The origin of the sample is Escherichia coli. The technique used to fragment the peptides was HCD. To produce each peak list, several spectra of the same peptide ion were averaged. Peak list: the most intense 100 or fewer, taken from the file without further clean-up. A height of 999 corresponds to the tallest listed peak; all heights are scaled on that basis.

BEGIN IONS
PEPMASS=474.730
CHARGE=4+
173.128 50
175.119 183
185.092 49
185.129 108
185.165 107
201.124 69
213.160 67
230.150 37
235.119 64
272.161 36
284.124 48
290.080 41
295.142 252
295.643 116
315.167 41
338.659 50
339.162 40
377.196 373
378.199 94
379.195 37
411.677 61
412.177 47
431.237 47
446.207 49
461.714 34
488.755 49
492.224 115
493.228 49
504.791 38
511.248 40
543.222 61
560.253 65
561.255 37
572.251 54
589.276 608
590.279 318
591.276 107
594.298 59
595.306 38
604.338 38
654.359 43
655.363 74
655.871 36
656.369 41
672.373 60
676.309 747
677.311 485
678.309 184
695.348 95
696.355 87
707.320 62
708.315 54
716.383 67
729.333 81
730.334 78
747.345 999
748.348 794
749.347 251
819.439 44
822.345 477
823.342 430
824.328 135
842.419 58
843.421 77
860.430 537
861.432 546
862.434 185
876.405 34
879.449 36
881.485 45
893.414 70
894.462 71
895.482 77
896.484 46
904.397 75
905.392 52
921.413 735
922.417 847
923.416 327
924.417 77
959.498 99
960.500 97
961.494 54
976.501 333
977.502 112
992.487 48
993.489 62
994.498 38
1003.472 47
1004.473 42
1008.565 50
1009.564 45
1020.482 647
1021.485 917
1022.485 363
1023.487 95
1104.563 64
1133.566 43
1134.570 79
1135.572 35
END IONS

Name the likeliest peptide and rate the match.
1. KGEM(+15.99)NFDVVIASPDAMR	high, 99%

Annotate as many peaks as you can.
747.345: y7+, 748.348: y7+ isotope, 676.309: y6+, 589.276: y5+, 861.432: y8+ isotope, 860.430: y8+, 677.311: y6+ isotope, 377.196: y3+, 590.279: y5+ isotope, 295.142: y5++, 749.347: y7+ 2nd isotope, 862.434: y8+ 2nd isotope, 678.309: y6+ 2nd isotope, 175.119: y1+, 295.643: y5++ isotope, 492.224: y4+, 591.276: y5+ 2nd isotope, 959.498: y9+, 960.500: y9+ isotope, 378.199: y3+ isotope, 729.333: y7-H2O+, 842.419: y8-H2O+, 961.494: y9+ 2nd isotope, 572.251: y5-NH3+, 338.659: y6++, 493.228: y4+ isotope, 284.124: int PDA, 315.167: b3+, 339.162: y6++ isotope, 379.195: y3+ 2nd isotope, 272.161: int IAS

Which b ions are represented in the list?
b3.

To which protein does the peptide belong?
Large ribosomal subunit protein uL1 (rplA, P0A7L0), residues 106 to 122.

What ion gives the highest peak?
At m/z 747.345: y7+, corresponding to the last 7 residues (ASPDAMR), charge 1+.